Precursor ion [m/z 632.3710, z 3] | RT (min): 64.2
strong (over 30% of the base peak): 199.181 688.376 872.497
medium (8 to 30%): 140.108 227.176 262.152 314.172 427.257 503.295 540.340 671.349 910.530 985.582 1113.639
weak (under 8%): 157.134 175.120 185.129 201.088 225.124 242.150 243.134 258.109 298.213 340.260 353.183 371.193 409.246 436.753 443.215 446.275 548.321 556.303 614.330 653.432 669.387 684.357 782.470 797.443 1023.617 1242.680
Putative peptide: ILLAELEQLK[+56.0262]GQGK[+56.0262]SR
Chance of being right: 0.90
Modified residues: propionylation on K10 and propionylation on K14; Molecular formula: C84H147N23O26; Precursor error: +1.3 ppm; Share of listed intensity explained: 88%; Cleavages seen: 12 of 15; Taxon: Homo sapiens; Order taken from the database: A4-E5, G11-Q12
Peaks accounted for:
- 157.134: internal LA-CO
- 175.120: y1
- 185.129: internal LA
- 199.181: a2
- 201.088: internal AE
- 225.124: internal EL-H2O
- 227.176: b2
- 242.150: internal QL
- 243.134: internal EL
- 258.109: internal EQ
- 262.152: y2
- 298.213: internal LK[+56.0262]
- 314.172: internal LAE
- 340.260: b3
- 353.183: internal LEQ-H2O
- 371.193: internal LEQ
- 427.257: internal LLAE
- 436.753: y7(2+)
- 443.215: internal AELE
- 446.275: y3
- 503.295: y4
- 540.340: b5
- 548.321: y9-H2O(2+)
- 614.330: y5-NH3
- 669.387: y11-H2O(2+)
- 671.349: y6-NH3
- 688.376: y6
- 782.470: b7
- 872.497: y7
- 910.530: b8
- 985.582: y8
- 1023.617: b9
- 1113.639: y9
- 1242.680: y10

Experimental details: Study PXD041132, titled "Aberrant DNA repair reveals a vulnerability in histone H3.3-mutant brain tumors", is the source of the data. Species: Homo sapiens. Recorded for this sample: strain: U2OS; material: cells (histone gel bands from total extract). Protease for the digest: trypsin. Recorded with HCD fragmentation (instrument: Q Exactive HF).